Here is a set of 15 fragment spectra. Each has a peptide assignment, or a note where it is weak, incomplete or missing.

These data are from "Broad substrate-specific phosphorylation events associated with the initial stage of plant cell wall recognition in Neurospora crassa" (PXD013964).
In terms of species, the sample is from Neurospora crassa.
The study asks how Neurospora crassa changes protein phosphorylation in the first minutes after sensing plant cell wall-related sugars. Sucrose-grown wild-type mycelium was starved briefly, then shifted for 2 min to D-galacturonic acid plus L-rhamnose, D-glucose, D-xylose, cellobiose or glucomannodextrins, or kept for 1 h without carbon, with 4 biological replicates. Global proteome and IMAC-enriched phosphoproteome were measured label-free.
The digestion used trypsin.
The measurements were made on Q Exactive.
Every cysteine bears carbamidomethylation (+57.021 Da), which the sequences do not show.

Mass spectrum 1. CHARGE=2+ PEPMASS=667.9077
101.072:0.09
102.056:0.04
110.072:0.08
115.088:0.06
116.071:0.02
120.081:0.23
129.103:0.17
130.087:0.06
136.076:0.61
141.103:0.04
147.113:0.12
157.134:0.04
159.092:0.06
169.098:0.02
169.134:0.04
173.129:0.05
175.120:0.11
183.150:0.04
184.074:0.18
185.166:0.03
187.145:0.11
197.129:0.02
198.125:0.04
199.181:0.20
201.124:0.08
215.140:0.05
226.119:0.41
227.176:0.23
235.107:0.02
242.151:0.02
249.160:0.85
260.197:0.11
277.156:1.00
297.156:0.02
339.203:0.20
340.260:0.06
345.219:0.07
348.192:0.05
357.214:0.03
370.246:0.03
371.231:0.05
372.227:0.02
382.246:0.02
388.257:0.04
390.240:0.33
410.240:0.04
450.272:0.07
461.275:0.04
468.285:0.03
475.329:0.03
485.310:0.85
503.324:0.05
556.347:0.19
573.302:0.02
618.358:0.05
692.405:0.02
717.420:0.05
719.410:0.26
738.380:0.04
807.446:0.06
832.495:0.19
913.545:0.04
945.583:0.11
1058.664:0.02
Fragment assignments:
- imm. Q, 101.072
- y1-H2O, 129.103
- y1-NH3, 130.087
- imm. Y, 136.076
- AP-CO internal, 141.103
- y1, 147.113
- AP internal, 169.098
- PQ-CO internal, 198.125
- IL-CO internal, 199.181
- PQ internal, 226.119
- IL internal, 227.176
- YA internal, 235.107
- QL internal, 242.151
- a2, 249.160
- y2, 260.197
- b2, 277.156
- APQ internal, 297.156
- PQL internal, 339.203
- ILI internal, 340.260
- IYA internal, 348.192
- y3-H2O, 370.246
- y3-NH3, 371.231
- b3-H2O, 372.227
- y3, 388.257
- b3, 390.240
- APQL internal, 410.240
- LIYA internal, 461.275
- y4-NH3, 468.285
- a4, 475.329
- y4, 485.310
- b4, 503.324
- y5, 556.347
- y6, 719.410
- y7, 832.495
- y8, 945.583
- y9, 1058.664
Interpretation: LYILIYAPQLK
Confidence: 0.99
Molecular formula: C67H107N13O15
Protein match: Peroxin 22-like protein (NCU03549, Q1K4L9)
Residues whose order the peaks leave open: L1-Y2

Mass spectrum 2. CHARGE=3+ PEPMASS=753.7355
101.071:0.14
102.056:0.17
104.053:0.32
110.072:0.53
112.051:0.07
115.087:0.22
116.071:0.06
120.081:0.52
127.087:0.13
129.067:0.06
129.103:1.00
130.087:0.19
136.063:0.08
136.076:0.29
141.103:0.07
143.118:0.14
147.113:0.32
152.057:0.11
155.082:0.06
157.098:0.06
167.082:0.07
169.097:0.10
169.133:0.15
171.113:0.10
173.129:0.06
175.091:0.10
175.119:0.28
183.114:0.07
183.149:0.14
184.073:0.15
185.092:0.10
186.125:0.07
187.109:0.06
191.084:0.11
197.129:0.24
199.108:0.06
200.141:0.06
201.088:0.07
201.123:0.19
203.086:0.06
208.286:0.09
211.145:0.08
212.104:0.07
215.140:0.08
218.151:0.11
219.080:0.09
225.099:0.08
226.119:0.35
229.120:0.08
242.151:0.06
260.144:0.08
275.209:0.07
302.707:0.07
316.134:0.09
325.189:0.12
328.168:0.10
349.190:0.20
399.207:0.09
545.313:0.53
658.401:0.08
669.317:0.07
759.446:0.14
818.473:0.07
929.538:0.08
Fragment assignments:
- imm. Q, 101.071
- imm. E, 102.056
- imm. M, 104.053
- y1-H2O, 129.103
- y1-NH3, 130.087
- y1, 147.113
- a2, 191.084
- y2-H2O, 200.141
- y2-NH3, 201.123
- y2, 218.151
- b2, 219.080
- AAV internal, 242.151
- PSM internal, 316.134
- PVM internal, 328.168
- y3, 349.190
- PVMA internal, 399.207
- y5, 545.313
- y6, 658.401
- y7, 759.446
- y9, 929.538
Interpretation: MSNPSMIKEIQAAVTIPVMAK
Confidence: 0.90
Molecular formula: C98H171N25O29S3
Protein match: Probable pyridoxal 5'-phosphate synthase subunit pdx-1 (pdx-1, Q9C1K6)
Residues whose order the peaks leave open: M1-S2, N3-A12, A13-V14, P17-V18

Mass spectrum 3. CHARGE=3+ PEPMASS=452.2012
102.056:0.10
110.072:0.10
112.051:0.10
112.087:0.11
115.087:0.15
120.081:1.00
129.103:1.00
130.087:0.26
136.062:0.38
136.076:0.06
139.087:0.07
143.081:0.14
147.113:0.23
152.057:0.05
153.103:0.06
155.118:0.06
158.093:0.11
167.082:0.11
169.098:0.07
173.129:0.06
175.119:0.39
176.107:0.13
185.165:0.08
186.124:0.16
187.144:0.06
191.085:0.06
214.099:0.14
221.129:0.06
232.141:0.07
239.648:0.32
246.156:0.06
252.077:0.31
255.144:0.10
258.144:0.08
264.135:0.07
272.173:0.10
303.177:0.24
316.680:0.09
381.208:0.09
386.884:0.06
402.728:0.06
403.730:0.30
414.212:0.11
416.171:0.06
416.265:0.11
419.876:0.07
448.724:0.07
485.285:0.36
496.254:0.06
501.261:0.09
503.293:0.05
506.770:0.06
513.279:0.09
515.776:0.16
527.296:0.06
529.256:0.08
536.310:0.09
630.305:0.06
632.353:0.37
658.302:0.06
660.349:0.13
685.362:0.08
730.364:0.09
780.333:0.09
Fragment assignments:
- imm. R-NH3, 112.087
- imm. F, 120.081
- y1-NH3, 158.093
- b2-NH3, 169.098
- y1, 175.119
- b2, 186.124
- y2, 232.141
- b3-H3PO4, 255.144
- y3, 303.177
- y6-H3PO4²⁺, 316.680
- y4, 416.265
- y5-H3PO4, 485.285
- b6-H3PO4, 527.296
- y6-H3PO4, 632.353
Interpretation: KGS[Phospho]SGKFS[Phospho]LAGR
Confidence: 0.60
Other candidates: KGSS[Phospho]GKFS[Phospho]LAGR (0.40)
Protein match: Fibronectin type-III domain-containing protein (NCU03136, Q7SDV4)

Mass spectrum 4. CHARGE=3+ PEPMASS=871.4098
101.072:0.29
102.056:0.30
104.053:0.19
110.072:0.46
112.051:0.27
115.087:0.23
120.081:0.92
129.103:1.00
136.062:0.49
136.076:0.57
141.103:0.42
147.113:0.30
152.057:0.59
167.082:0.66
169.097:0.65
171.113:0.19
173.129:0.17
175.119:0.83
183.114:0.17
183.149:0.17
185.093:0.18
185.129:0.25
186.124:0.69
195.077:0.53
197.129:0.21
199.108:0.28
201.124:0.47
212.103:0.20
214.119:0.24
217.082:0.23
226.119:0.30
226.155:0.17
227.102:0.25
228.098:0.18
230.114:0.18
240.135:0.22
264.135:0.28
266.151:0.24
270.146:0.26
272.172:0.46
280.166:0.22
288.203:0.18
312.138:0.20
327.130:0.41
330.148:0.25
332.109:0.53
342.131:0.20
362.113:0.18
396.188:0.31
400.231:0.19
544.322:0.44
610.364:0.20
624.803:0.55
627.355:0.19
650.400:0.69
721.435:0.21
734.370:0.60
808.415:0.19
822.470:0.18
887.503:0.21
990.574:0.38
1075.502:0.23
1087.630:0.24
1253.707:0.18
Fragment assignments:
- imm. E, 102.056
- imm. M, 104.053
- y1, 175.119
- b2, 217.082
- PPA internal, 266.151
- PAT internal, 270.146
- y2, 272.172
- PMT-H2O internal, 312.138
- PMT internal, 330.148
- b3, 332.109
- PS[Phospho]P internal, 362.113
- y11²⁺, 544.322
- y13-H3PO4²⁺, 627.355
- y6, 650.400
- y7, 721.435
- y10, 990.574
- y11, 1087.630
- y13-H3PO4, 1253.707
Interpretation: SEDISPMTMPATPS[Phospho]PPATAPPAIPR
Confidence: 0.80
Other candidates: SEDIS[Phospho]PMTMPATPSPPATAPPAIPR (0.05); another sequence or form (0.15)
Protein match: LRR-containing protein second PH domain-containing protein (NCU06181, Q7SBI9)

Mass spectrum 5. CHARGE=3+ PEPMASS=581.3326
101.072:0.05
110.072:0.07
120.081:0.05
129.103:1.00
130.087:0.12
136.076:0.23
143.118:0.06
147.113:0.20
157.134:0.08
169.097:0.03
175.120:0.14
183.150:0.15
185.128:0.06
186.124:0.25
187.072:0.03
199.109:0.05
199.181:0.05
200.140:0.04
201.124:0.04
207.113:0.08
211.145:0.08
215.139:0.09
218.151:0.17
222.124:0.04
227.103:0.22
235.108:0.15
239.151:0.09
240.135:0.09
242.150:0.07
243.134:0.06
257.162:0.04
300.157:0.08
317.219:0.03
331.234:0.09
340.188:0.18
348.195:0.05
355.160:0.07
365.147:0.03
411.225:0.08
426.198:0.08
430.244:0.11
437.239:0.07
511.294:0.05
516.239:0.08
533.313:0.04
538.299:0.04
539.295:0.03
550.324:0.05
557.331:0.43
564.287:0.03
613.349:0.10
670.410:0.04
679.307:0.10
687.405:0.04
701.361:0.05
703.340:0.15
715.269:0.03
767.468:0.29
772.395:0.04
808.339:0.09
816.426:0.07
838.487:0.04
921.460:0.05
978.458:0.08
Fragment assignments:
- a1, 101.072
- b2-H2O²⁺, 120.081
- y1-H2O, 129.103
- y1-NH3, 130.087
- imm. Y, 136.076
- y1, 147.113
- y2-H2O, 200.140
- y2-NH3, 201.124
- y2, 218.151
- b2-H2O, 239.151
- b2-NH3, 240.135
- b2, 257.162
- DAL internal, 300.157
- y3, 331.234
- LPE internal, 340.188
- ALY internal, 348.195
- b3-NH3, 355.160
- PEIA internal, 411.225
- b4-NH3, 426.198
- PLPE internal, 437.239
- b5-H2O, 538.299
- PLPEI internal, 550.324
- y5, 557.331
- y6, 670.410
- b6-H2O, 701.361
- y7, 767.468
- b7-H2O, 772.395
Interpretation: QKDALYAGKPLPEIAK
Confidence: 0.90
Molecular formula: C80H132N20O23
Protein match: HMG box domain-containing protein (NCU02695, Q7SH34)
Residues whose order the peaks leave open: Q1-K2, D3-K9, P12-E13

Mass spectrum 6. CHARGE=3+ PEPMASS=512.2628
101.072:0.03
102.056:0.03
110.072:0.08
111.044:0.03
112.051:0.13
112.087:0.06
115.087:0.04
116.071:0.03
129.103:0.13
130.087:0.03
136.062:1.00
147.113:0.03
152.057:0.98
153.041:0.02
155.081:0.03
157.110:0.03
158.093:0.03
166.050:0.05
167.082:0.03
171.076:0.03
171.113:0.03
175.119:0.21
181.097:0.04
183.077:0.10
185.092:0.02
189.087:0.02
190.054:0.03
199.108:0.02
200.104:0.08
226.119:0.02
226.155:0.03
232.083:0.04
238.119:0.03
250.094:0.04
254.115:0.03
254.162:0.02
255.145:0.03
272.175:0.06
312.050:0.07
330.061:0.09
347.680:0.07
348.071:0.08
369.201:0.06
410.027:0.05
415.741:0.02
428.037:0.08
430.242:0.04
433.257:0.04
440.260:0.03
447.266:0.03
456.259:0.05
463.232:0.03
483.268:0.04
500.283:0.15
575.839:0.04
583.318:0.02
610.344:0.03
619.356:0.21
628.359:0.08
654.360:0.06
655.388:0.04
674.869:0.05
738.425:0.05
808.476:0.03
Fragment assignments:
- imm. Q, 101.072
- imm. E, 102.056
- imm. R-NH3, 112.087
- y1-H2O, 157.110
- y1-NH3, 158.093
- y1, 175.119
- b2-NH3, 183.077
- b2, 200.104
- y4, 500.283
- y10-H3PO4²⁺, 575.839
- y5-H3PO4, 583.318
- y11-H3PO4²⁺, 619.356
- y7-H3PO4, 808.476
Interpretation: AQSSVRPKT[Phospho]PVER
Confidence: 0.95
Molecular formula: C61H108N21O23P
Protein match: Cytokinesis inhibitor byr4 (NCU01584, V5IR46)
Residues whose order the peaks leave open: A1-Q2, S3-T9, P10-E12

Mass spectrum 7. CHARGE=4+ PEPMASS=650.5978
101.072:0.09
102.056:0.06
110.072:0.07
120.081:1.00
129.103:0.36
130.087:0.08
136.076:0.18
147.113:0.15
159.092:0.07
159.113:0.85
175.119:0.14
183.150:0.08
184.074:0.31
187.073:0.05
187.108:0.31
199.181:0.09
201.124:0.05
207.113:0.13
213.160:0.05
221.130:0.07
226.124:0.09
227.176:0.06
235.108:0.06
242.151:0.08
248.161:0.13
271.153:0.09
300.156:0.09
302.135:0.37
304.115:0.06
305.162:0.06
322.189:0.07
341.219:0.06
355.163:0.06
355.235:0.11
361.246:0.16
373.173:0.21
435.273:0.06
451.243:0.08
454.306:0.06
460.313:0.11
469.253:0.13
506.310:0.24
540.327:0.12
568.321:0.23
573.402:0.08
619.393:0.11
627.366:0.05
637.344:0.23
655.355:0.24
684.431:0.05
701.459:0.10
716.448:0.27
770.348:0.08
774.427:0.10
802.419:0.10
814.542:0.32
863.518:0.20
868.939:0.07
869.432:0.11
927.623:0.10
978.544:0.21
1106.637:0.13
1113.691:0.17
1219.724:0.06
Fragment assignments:
- imm. Q, 101.072
- imm. F, 120.081
- y1, 175.119
- b4-H2O²⁺, 226.124
- b2, 271.153
- SDT internal, 304.115
- y2-NH3, 305.162
- y2, 322.189
- y3, 435.273
- b4-H2O, 451.243
- b4, 469.253
- y4, 506.310
- a5, 540.327
- b5, 568.321
- y5, 619.393
- b6-H2O, 637.344
- b6, 655.355
- y6, 716.448
- a7, 774.427
- b7, 802.419
- y7, 863.518
- b15²⁺, 868.939
- y8, 978.544
- y9, 1106.637
- y10, 1219.724
Interpretation: RNPTVSFQSDTFLKDFPIAIFR
Confidence: 0.99
Molecular formula: C121H183N31O33
Protein match: DNA-directed RNA polymerase I subunit RPA2 (acr-2, O74633)
Residues whose order the peaks leave open: R1-N2, P3-T4, Q8-F12

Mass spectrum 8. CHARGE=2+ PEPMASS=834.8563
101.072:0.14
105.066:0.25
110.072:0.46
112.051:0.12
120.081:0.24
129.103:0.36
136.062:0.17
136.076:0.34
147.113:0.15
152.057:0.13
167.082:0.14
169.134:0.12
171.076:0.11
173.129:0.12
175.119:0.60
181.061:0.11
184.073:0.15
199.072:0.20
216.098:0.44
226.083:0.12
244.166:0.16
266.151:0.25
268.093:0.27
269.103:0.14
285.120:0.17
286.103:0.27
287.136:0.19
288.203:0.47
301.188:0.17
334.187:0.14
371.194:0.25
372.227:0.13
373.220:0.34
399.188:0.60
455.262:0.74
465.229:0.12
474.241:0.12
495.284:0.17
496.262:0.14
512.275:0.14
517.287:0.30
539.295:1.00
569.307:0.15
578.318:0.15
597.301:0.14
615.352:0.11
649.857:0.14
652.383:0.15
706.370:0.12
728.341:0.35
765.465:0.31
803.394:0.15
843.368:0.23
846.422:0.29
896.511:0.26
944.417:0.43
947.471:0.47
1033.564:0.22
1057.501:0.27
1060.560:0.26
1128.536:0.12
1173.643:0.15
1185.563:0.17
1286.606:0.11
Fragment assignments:
- imm. Q, 101.072
- imm. F, 120.081
- y1, 175.119
- b2-NH3, 199.072
- b2, 216.098
- b3-H3PO4, 285.120
- y5, 597.301
- y6, 728.341
- y7, 843.368
- y8, 944.417
- y9, 1057.501
- y10, 1128.536
- y11, 1185.563
- y12, 1286.606
Interpretation: SQS[Phospho]TGALTDMTSFSR
Confidence: 0.90
Molecular formula: C64H106N19O29PS
Protein match: Fork-head domain-containing protein (NCU06173, U9WGH1)
Residues whose order the peaks leave open: S1-Q2, T11-S14

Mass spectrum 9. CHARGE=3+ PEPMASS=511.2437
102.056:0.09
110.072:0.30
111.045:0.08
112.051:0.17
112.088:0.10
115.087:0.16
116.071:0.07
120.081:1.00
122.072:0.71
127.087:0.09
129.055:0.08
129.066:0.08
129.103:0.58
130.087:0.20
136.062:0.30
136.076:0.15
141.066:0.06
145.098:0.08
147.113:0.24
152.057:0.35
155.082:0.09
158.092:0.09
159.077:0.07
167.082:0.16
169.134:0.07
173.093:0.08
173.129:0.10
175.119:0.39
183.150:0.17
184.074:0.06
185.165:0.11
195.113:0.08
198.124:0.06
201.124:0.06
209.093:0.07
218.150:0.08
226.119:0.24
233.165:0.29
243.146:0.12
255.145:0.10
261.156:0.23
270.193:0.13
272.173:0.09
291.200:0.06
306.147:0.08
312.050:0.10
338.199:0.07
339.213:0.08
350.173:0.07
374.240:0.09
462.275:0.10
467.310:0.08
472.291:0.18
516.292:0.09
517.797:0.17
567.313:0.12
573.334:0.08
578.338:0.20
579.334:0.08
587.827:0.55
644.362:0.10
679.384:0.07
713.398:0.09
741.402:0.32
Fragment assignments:
- imm. E, 102.056
- imm. F, 120.081
- y1-H2O, 129.103
- y1-NH3, 130.087
- y1, 147.113
- b2-NH3, 226.119
- b2, 243.146
- y2, 261.156
- TGF internal, 306.147
- y3, 374.240
- y5, 578.338
- y6, 679.384
Interpretation: NKSAEAT[Phospho]ATGFLNK
Confidence: 0.70
Other candidates: NKS[Phospho]AEATATGFLNK (0.15); another sequence or form (0.15)
Protein match: Peroxisomal ATPase PEX1 (NCU01809, Q1K540)

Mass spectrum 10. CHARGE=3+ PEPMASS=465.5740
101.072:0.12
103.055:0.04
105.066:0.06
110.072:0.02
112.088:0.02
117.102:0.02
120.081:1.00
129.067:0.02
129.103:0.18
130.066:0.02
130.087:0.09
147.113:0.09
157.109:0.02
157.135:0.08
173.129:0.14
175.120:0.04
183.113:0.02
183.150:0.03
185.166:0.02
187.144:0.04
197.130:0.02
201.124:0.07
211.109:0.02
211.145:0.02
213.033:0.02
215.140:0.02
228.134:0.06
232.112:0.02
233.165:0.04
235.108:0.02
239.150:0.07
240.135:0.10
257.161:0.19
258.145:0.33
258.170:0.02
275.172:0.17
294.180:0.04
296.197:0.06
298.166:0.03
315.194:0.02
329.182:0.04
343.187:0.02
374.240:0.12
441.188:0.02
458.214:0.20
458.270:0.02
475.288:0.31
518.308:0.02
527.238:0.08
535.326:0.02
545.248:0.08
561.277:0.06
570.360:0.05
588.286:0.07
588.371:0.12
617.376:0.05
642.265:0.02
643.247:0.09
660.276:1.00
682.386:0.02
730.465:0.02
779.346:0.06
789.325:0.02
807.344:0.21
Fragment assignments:
- imm. Q, 101.072
- imm. R-NH3, 112.088
- imm. F, 120.081
- y1-H2O, 129.103
- y1-NH3, 130.087
- y1, 147.113
- TV-CO internal, 173.129
- TV-H2O internal, 183.113
- LT-CO internal, 187.144
- LT-H2O internal, 197.130
- TV internal, 201.124
- LT internal, 215.140
- VQ internal, 228.134
- y2-H2O, 257.161
- y2-NH3, 258.145
- y2, 275.172
- a2, 315.194
- TVQ internal, 329.182
- b2, 343.187
- y3, 374.240
- b3-NH3, 441.188
- b3, 458.214
- y4, 475.288
- b4-H2O, 527.238
- b4, 545.248
- y5-H2O, 570.360
- y5, 588.371
- b5-H2O, 642.265
- b5-NH3, 643.247
- b5, 660.276
- a6, 779.346
- b6-H2O, 789.325
- b6, 807.344
Interpretation: RWDSDFLTVQK
Confidence: 0.99
Molecular formula: C63H95N17O19
Protein match: NAD binding Rossmann fold oxidoreductase (NCU08882, Q7S754)
Residues whose order the peaks leave open: R1-W2

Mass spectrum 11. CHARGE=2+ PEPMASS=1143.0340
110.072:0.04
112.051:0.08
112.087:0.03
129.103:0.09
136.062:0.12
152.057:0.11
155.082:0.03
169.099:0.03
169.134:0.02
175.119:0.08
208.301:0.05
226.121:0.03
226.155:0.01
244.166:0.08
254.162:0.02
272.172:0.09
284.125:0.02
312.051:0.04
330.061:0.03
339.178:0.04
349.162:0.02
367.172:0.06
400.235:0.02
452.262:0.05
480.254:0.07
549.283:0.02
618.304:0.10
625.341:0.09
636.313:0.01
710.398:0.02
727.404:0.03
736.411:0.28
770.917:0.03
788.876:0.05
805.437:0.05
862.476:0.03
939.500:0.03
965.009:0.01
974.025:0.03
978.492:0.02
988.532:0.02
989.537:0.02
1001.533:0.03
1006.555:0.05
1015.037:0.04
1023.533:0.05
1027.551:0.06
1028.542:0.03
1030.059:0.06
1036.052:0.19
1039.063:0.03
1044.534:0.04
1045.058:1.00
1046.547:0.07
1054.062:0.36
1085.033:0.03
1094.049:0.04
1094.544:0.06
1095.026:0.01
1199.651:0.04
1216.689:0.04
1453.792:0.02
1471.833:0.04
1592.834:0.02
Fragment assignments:
- imm. H, 110.072
- imm. R-NH3, 112.087
- y1, 175.119
- y2-H2O, 254.162
- y2, 272.172
- a4, 339.178
- b4-H2O, 349.162
- b4, 367.172
- y3, 400.235
- a5, 452.262
- b5, 480.254
- b6-H3PO4, 549.283
- y5, 625.341
- y13-H2O²⁺, 727.404
- y13²⁺, 736.411
- y14-H3PO4²⁺, 770.917
- y8-NH3, 989.537
- y8, 1006.555
- p-H3PO4²⁺, 1094.049
- p-H3PO4²⁺+i, 1094.544
- y10, 1216.689
- y13-H2O, 1453.792
Interpretation: AASHLS[Phospho]S[Phospho]PSAPLPQRPQQPR
Confidence: 0.70
Other candidates: AASHLS[Phospho]SPS[Phospho]APLPQRPQQPR (0.20); AASHLSS[Phospho]PS[Phospho]APLPQRPQQPR (0.10)
Protein match: Bromodomain protein-3 (bdp-3, V5IPQ4)

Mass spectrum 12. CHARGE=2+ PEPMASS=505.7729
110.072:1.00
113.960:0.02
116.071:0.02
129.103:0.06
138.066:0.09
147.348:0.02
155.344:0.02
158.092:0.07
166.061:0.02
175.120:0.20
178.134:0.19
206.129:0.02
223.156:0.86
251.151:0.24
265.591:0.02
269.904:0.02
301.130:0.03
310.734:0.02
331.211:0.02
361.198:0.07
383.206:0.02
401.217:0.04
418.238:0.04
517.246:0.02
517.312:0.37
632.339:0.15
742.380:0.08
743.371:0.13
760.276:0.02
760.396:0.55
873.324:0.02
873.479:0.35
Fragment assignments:
- imm. H, 110.072
- y1-NH3, 158.092
- y1, 175.120
- a2, 223.156
- b2, 251.151
- y3, 331.211
- b3-H2O, 361.198
- y4-NH3, 401.217
- y4, 418.238
- y5, 517.312
- y6, 632.339
- y7-H2O, 742.380
- y7-NH3, 743.371
- y7, 760.396
- y8, 873.479
Interpretation: HIQDVSGVR
Confidence: 0.99
Molecular formula: C42H71N15O14
Protein match: KH domain RNA-binding protein (NCU06251, U9W326)
Residues whose order the peaks leave open: G7-V8

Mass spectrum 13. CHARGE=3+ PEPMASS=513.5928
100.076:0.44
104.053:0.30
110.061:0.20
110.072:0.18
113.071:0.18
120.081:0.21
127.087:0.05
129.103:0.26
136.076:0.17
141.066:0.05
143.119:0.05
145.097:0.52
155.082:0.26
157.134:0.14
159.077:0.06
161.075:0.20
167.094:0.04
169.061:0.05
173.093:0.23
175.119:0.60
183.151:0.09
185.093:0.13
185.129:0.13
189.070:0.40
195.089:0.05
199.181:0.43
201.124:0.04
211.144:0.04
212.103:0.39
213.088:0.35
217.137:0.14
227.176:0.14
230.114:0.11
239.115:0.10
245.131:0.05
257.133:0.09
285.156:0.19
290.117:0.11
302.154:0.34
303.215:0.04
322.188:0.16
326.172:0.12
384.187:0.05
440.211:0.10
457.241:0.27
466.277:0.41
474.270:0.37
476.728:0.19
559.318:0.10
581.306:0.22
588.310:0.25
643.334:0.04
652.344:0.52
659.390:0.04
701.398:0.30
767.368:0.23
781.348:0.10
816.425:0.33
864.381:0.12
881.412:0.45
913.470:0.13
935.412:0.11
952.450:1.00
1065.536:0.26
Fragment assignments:
- imm. M, 104.053
- imm. Y, 136.076
- TG-H2O internal, 141.066
- a2, 145.097
- b2-H2O, 155.082
- IA-CO internal, 157.134
- TG internal, 159.077
- GM-CO internal, 161.075
- b2, 173.093
- y1, 175.119
- IA internal, 185.129
- GM internal, 189.070
- LI-CO internal, 199.181
- b3-H2O, 212.103
- ML-CO internal, 217.137
- LI internal, 227.176
- b3, 230.114
- ML internal, 245.131
- TGM internal, 290.117
- GML internal, 302.154
- y2, 303.215
- y6²⁺, 384.187
- y3, 466.277
- y8²⁺, 476.728
- y4, 581.306
- y5, 652.344
- y6, 767.368
- y7-NH3, 864.381
- y7, 881.412
- y8, 952.450
- y9, 1065.536
Interpretation: ATGMLIANDADYKR
Confidence: 0.99
Molecular formula: C65H107N19O22S
Protein match: Methyltransferase (NCU05301, Q7S8Z9)
Residues whose order the peaks leave open: A1-T2, M4-L5

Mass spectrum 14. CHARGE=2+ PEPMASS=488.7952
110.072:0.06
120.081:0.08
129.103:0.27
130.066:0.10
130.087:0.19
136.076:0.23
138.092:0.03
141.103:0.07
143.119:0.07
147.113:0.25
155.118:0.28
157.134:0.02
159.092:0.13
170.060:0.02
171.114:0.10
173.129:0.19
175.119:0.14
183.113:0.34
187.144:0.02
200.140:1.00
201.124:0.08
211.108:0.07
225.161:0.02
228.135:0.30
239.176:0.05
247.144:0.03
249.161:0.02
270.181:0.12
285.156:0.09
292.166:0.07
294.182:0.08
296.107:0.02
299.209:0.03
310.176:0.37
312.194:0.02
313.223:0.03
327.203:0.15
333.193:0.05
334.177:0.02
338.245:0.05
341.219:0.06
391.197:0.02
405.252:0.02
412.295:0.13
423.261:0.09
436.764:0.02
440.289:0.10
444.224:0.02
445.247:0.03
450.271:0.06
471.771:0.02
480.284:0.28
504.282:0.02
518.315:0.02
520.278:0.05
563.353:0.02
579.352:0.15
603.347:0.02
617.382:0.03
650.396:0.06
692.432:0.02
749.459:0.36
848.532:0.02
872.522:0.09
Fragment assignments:
- y1-H2O, 129.103
- y1-NH3, 130.087
- imm. Y, 136.076
- LG-CO internal, 143.119
- y1, 147.113
- LG internal, 171.114
- a2, 200.140
- b2-NH3, 211.108
- b2, 228.135
- GLV internal, 270.181
- b3, 285.156
- y2-H2O, 292.166
- y2, 310.176
- GLVG internal, 327.203
- GLY internal, 334.177
- y3-H2O, 405.252
- y3, 423.261
- y4, 480.284
- y5, 579.352
- y6, 692.432
- y7, 749.459
Interpretation: NLGLVGLYK
Confidence: 0.99
Molecular formula: C46H77N11O12
Protein match: Mitochondrial aspartate-glutamate transporter AGC1 (NCU01241, Q1K816)
Residues whose order the peaks leave open: N1-L2

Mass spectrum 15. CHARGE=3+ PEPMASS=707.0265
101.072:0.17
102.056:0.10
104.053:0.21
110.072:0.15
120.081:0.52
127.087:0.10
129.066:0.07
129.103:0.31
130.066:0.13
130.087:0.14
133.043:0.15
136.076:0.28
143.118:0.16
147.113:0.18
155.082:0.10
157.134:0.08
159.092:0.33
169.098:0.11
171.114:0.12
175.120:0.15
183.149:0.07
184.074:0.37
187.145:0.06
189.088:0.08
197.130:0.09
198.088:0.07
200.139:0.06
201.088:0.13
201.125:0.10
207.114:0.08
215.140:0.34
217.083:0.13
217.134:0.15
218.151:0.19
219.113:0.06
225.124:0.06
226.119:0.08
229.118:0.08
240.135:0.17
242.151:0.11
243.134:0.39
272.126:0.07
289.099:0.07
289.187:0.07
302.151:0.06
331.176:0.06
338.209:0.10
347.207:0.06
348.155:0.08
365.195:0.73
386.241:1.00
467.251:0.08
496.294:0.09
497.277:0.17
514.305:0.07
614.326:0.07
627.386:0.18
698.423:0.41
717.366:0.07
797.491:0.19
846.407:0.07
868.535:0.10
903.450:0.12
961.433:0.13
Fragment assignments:
- imm. Q, 101.072
- a1, 102.056
- imm. M, 104.053
- imm. F, 120.081
- y1-H2O, 129.103
- y1-NH3, 130.087
- imm. C(cam), 133.043
- AV-CO internal, 143.118
- y1, 147.113
- PA internal, 169.098
- AV internal, 171.114
- y2-H2O, 200.139
- AE internal, 201.088
- y2-NH3, 201.125
- a2, 215.140
- y2, 218.151
- FA internal, 219.113
- b2-H2O, 225.124
- QP internal, 226.119
- PAA internal, 240.135
- LQ internal, 242.151
- b2, 243.134
- AEA internal, 272.126
- GCA internal, 289.099
- y3, 289.187
- b3-H2O, 338.209
- EFA internal, 348.155
- y4, 386.241
- b4-H2O, 467.251
- y5-NH3, 497.277
- y5, 514.305
- b5-H2O, 614.326
- y6, 627.386
- y7, 698.423
- y8, 797.491
- y9, 868.535
- b8, 903.450
Interpretation: ELIEFAEAMGCAVALQPAAK
Confidence: 0.99
Molecular formula: C93H151N23O29S2
Protein match: Pyruvate decarboxylase (cfp, P33287)
Residues whose order the peaks leave open: E1-L2, I3-A8, M9-C11